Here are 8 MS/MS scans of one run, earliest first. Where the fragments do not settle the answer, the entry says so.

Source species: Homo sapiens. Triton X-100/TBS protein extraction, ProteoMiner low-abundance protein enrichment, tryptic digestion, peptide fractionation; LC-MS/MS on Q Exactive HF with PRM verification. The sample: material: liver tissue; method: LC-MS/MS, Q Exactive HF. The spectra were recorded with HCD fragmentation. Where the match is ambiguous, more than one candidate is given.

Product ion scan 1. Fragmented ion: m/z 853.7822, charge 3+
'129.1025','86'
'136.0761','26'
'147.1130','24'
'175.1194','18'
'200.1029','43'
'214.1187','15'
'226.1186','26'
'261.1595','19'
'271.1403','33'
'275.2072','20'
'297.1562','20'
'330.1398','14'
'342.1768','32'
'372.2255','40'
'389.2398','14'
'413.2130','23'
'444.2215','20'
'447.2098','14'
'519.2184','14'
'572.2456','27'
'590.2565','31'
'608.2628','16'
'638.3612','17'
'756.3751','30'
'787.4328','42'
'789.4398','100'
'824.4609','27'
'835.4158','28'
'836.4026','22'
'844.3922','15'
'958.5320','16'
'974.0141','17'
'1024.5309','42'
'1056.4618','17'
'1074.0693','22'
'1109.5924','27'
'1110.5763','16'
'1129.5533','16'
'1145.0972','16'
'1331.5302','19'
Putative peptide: GAAAAAVTTETAQHAQGAKPQVQPQK
Estimated probability: 90%
Other candidates: none
Modifications: none
Error: +1.8 ppm
Intensity explained: 42%
Bond coverage: 9 of 25
Protein: Ferrochelatase, mitochondrial (FECH, P22830)
Species: Homo sapiens
Precursor neutral mass: 2558.325 Da
Matched peaks:
- y1-H2O, 129.10
- y1, 147.11
- b3, 200.10
- int AAA, 214.12
- b4, 271.14
- b5, 342.18
- y3, 372.23
- b6, 413.21
- y7, 824.46
- y18^2, 974.01
- y19^2, 1024.53
- y20^2, 1074.07
- y21^2, 1109.59
- y22^2, 1145.10

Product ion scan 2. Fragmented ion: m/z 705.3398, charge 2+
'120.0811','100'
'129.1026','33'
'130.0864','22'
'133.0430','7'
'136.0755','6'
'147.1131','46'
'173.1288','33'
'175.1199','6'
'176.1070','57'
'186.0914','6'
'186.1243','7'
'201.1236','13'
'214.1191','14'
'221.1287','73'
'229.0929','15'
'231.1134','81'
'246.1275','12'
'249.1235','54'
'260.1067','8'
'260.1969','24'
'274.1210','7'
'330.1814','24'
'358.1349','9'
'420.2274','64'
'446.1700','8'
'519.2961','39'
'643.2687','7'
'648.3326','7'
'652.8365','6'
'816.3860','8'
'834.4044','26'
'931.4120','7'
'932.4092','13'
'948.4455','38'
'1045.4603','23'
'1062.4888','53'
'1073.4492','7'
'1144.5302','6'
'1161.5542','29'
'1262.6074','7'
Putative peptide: FTVNNEGEVC(cam)IK
Estimated probability: 99%
Other candidates: none
Modifications: carbamidomethylation on C10
Error: -0.4 ppm
Intensity explained: 89%
Bond coverage: 10 of 11
Protein: Long-chain-fatty-acid--CoA ligase 5 (ACSL5, Q9ULC5)
Species: Homo sapiens
Precursor neutral mass: 1408.665 Da
Matched peaks:
- imm F, 120.08
- y1-H2O, 129.10
- y1-NH3, 130.09
- imm C(cam), 133.04
- y1, 147.11
- int TV-CO, 173.13
- int VN-CO, 186.12
- int TV, 201.12
- int VN, 214.12
- a2, 221.13
- int NN, 229.09
- b2-H2O, 231.11
- int C(cam)I-CO, 246.13
- b2, 249.12
- int VC(cam), 260.11
- y2, 260.20
- int C(cam)I, 274.12
- b3-H2O, 330.18
- int NNE, 358.13
- y3, 420.23
- int GEVC(cam), 446.17
- y4, 519.30
- y5, 648.33
- y7-H2O, 816.39
- y7, 834.40
- y8-NH3, 931.41
- y8, 948.45
- y9-NH3, 1045.46
- y9, 1062.49
- y10-NH3, 1144.53
- y10, 1161.55
- y11, 1262.61

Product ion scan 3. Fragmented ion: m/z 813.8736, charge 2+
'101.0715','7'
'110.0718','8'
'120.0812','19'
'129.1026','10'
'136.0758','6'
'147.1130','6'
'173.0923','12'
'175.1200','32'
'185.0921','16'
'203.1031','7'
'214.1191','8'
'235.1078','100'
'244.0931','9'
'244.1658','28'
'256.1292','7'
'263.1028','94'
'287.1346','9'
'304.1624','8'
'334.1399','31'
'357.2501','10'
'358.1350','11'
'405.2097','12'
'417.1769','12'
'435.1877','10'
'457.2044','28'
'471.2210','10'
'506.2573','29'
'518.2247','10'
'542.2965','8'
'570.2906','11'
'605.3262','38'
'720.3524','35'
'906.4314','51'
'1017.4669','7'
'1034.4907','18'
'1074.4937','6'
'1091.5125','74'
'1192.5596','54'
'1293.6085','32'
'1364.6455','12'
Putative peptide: DFATTGQWDVTTER
Estimated probability: 99%
Other candidates: none
Modifications: none
Error: +0.3 ppm
Intensity explained: 82%
Bond coverage: 12 of 13
Protein: Flavin-containing monooxygenase 3 (FMO3, P31513)
Species: Homo sapiens
Precursor neutral mass: 1625.733 Da
Matched peaks:
- imm Q, 101.07
- imm F, 120.08
- int AT, 173.09
- y1, 175.12
- int TT-H2O, 185.09
- int TT, 203.10
- a2, 235.11
- b2, 263.10
- y2-NH3, 287.13
- y2, 304.16
- b3, 334.14
- y3, 405.21
- b4-H2O, 417.18
- b4, 435.19
- y4, 506.26
- b5-H2O, 518.22
- y5, 605.33
- y6, 720.35
- y7, 906.43
- y8-NH3, 1017.47
- y8, 1034.49
- y9-NH3, 1074.49
- y9, 1091.51
- y10, 1192.56
- y11, 1293.61
- y12, 1364.65

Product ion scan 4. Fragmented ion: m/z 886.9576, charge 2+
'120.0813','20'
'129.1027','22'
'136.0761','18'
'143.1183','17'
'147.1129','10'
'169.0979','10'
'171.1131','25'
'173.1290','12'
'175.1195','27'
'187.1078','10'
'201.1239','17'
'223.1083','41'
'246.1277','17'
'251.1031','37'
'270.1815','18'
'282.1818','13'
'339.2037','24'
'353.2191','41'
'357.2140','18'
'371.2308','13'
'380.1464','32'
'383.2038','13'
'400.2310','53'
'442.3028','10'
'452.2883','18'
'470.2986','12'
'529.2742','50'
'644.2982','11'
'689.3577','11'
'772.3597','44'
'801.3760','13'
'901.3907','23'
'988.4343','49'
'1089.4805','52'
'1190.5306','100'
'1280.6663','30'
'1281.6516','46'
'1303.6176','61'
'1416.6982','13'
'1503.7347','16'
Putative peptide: GLVSLLTTSEGADEPQR
Estimated probability: 99%
Other candidates: none
Modifications: none
Error: +3.1 ppm
Intensity explained: 64%
Bond coverage: 12 of 16
Protein: Galactokinase (GALK1, P51570)
Species: Homo sapiens
Precursor neutral mass: 1771.901 Da
Matched peaks:
- a2, 143.12
- int VS-H2O, 169.10
- b2, 171.11
- int SL-CO, 173.13
- y1, 175.12
- int VS, 187.11
- int SL, 201.12
- b3, 270.18
- b4-H2O, 339.20
- b4, 357.21
- y3-NH3, 383.20
- y3, 400.23
- a5, 442.30
- b5-H2O, 452.29
- b5, 470.30
- y4, 529.27
- y5, 644.30
- y7, 772.36
- y9, 988.43
- y10, 1089.48
- y11, 1190.53
- y12, 1303.62
- y13, 1416.70
- y14, 1503.73

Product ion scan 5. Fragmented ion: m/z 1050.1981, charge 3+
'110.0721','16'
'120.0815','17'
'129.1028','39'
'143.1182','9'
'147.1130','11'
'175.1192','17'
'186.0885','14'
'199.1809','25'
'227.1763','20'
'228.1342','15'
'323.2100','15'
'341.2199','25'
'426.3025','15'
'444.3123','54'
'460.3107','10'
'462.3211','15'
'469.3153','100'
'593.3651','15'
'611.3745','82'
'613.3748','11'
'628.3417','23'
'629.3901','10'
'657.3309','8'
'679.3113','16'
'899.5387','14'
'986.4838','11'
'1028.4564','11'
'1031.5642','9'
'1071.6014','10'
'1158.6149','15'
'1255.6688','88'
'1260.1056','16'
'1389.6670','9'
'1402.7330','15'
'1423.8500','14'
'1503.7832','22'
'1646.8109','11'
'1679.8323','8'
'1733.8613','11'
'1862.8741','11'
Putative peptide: ILNAGTNTDGFKEQGVTFPSGDIQEQLIR
Estimated probability: 90%
Other candidates: none
Modifications: none
Error: -3.6 ppm
Intensity explained: 34%
Bond coverage: 8 of 28
Protein: Fatty acid synthase (FASN, P49327)
Species: Homo sapiens
Precursor neutral mass: 3147.572 Da
Matched peaks:
- imm F, 120.08
- y1, 175.12
- a2, 199.18
- b2, 227.18
- b3-H2O, 323.21
- b3, 341.22
- y11^2, 628.34
- y7, 899.54
- y10, 1158.61
- y11, 1255.67
- y12, 1402.73
- y13, 1503.78

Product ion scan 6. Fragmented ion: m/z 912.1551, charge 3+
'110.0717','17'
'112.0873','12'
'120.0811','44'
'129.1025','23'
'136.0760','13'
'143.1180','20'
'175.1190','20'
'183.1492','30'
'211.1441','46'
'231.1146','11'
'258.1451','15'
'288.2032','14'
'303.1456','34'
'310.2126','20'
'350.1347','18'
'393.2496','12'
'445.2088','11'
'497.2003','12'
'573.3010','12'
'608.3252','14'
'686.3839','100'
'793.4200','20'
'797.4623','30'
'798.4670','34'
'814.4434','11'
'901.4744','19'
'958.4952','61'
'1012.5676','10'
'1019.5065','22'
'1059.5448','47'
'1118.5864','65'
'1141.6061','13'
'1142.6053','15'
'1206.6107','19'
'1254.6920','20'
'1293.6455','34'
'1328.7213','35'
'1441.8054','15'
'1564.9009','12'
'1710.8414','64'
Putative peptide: VGEALVSHPEVPLISFTGSQPTAERI
Estimated probability: 99%
Other candidates: none
Modifications: none
Error: +3.6 ppm
Intensity explained: 63%
Bond coverage: 12 of 25
Protein: 2-aminomuconic semialdehyde dehydrogenase (ALDH8A1, Q9H2A2)
Species: Homo sapiens
Precursor neutral mass: 2733.443 Da
Matched peaks:
- imm H, 110.07
- imm R-NH3, 112.09
- imm F, 120.08
- a2, 129.10
- int PL-CO, 183.15
- int PL, 211.14
- a3, 258.15
- y2, 288.20
- int VPL, 310.21
- b12^2, 608.33
- y6, 686.38
- b8, 793.42
- y7, 814.44
- y8, 901.47
- y9, 958.50
- y10, 1059.54
- b11, 1118.59
- y11, 1206.61
- y12, 1293.65
- b13, 1328.72
- b14, 1441.81

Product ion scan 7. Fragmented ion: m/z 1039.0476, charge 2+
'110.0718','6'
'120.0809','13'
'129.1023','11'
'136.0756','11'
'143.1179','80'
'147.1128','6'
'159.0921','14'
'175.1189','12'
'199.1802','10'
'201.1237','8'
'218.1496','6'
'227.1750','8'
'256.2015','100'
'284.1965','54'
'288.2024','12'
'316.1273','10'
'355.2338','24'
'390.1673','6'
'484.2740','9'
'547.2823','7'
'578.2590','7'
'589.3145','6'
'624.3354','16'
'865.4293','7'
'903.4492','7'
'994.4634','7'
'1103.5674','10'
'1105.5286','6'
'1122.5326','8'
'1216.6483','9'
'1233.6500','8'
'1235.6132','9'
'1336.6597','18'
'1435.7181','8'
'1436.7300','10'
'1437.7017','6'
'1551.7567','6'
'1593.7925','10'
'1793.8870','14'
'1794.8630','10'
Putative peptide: LIGIQ(deam)DGYLSLLQDSGEVR
Estimated probability: 80%
Other candidates: LIGIQDGYLSLLQDSGEVR with an M+1 precursor (20%)
The extra dalton could be deamidation or an isotope peak.
Protein: Eukaryotic translation initiation factor 5A-1 (EIF5A, P63241)
Species: Homo sapiens
Precursor neutral mass: 2076.081 Da
Matched peaks (top candidate):
- imm Y, 136.08
- y1, 175.12
- a2, 199.18
- int LS, 201.12
- b2, 227.18
- a3, 256.20
- b3, 284.20
- int LLQ, 355.23
- y5, 547.28
- y8, 903.45
- y10, 1103.57
- y11, 1216.65
- y13, 1436.73
- y14, 1551.76
- y16, 1793.89

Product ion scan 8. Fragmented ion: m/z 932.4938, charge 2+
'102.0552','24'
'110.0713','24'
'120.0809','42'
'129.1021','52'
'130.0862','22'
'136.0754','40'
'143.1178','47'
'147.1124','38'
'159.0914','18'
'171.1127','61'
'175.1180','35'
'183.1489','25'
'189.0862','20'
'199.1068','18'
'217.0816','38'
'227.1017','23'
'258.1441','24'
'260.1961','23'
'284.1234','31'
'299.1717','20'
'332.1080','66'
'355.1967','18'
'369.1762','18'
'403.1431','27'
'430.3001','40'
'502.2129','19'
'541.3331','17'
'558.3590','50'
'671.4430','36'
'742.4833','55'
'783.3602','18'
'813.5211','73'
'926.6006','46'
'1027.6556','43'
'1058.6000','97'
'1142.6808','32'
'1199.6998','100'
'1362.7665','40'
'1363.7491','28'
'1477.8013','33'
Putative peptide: VASEDYGDTLAAIQGLLK
Estimated probability: 90%
Other candidates: none
Modifications: none
Error: +5.6 ppm
Intensity explained: 75%
Bond coverage: 15 of 17
Protein: Spectrin alpha chain, non-erythrocytic 1 (SPTAN1, Q13813)
Species: Homo sapiens
Precursor neutral mass: 1862.973 Da
Matched peaks:
- imm E, 102.06
- y1-H2O, 129.10
- y1-NH3, 130.09
- imm Y, 136.08
- a2, 143.12
- y1, 147.11
- b2, 171.11
- int SE-CO, 189.09
- int SE, 217.08
- b3, 258.14
- y2, 260.20
- int IQG, 299.17
- int SED, 332.11
- b4-H2O, 369.18
- int ASED, 403.14
- y4, 430.30
- b5, 502.21
- y5-NH3, 541.33
- y5, 558.36
- y6, 671.44
- y7, 742.48
- y8, 813.52
- y9, 926.60
- y10, 1027.66
- y11, 1142.68
- y12, 1199.70
- y13, 1362.77
- y14, 1477.80